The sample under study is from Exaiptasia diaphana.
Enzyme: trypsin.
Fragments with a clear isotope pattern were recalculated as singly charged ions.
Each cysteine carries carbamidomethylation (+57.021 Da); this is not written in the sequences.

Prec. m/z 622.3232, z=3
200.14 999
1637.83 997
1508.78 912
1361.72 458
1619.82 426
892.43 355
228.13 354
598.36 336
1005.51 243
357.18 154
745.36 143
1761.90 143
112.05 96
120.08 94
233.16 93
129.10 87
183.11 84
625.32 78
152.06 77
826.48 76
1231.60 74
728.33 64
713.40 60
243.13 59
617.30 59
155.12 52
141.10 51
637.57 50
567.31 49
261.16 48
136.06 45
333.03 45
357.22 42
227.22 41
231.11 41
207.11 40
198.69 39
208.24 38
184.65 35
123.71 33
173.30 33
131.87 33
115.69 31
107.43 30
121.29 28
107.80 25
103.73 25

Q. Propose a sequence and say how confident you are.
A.
1. NLEFIDKLFQQNNGGK (prob. 0.99)

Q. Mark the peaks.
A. 120.08 is immonium F, 129.10 is y1-H2O, 200.14 is a2, 228.13 is b2, 243.13 is int. LE, 261.16 is y3, 357.18 is b3, 357.22 is int. IDK, 567.31 is y10²⁺, 617.30 is y6, 728.33 is y7-NH3, 745.36 is y7, 892.43 is y8, 1005.51 is y9, 1361.72 is y12, 1508.78 is y13, 1619.82 is y14-H2O, 1637.83 is y14

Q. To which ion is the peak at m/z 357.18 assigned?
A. It is b3 at m/z 357.18: the first 3 residues (NLE), charge 1+.

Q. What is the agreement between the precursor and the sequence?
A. Expected m/z 622.3232; deviation -0.1 ppm.

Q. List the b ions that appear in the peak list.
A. b2 and b3.

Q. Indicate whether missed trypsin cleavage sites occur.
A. It contains 1, located after K7.